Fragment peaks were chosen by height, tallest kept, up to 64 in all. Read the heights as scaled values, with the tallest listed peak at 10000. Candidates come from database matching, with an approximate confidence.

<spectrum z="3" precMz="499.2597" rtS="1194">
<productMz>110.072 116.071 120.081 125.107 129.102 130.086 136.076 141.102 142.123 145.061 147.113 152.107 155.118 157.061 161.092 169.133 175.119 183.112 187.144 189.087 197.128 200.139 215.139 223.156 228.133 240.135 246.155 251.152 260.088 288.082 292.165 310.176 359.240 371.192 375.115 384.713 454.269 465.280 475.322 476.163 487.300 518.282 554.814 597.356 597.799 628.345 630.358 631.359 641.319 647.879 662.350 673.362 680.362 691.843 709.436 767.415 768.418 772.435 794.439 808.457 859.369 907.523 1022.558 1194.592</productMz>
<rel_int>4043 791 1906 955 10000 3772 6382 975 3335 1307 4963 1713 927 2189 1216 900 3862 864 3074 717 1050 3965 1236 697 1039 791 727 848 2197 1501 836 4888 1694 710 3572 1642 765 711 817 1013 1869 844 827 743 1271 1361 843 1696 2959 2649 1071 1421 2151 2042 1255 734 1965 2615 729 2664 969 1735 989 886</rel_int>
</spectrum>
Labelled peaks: 147.113 (y1 +K) | 310.176 (y2 +Y) | 680.362 (y5 +EQI) | 808.457 (y6 +K) | 907.523 (y7 +V) | 454.269 (y7^2) | 1022.558 (y8 +D) | 1194.592 (y9 +D[Carbamidomethyl]) | 597.799 (y9^2) | 641.319 (y10^2 +S) | 691.843 (y11^2 +T) | 215.139 (b2 +LT) | 129.102 (y1-H2O) | 130.086 (y1-NH3) | 292.165 (y2-H2O) | 662.350 (y5-H2O) | 197.128 (b2-H2O) | 187.144 (a2) | 371.192 (EQI internal) | 375.115 (SD[Carbamidomethyl]D internal) | 476.163 (TSD[Carbamidomethyl]D internal) | 136.076 (Y immonium)
Likeliest peptide: LTSD[Carbamidomethyl]DVKEQIYK
Assignment confidence: moderate, 75%
Not ruled out: LTSDD[Carbamidomethyl]VKEQIYK (very low, 15%)
Same sequence; the site is what is uncertain.
Species: Homo sapiens

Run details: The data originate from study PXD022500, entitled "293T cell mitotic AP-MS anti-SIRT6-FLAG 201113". This one is from Homo sapiens. Recorded for this sample: strain: HEK293T; material: cells; treatment: paclitaxel (mitotic arrest); time: mitosis; medium: DMEM with 10% fetal bovine serum; extract: anti-FLAG immunoprecipitation, in-gel digest. Cleaved with trypsin. Acquisition details: instrument Q Exactive HF, fragmentation HCD.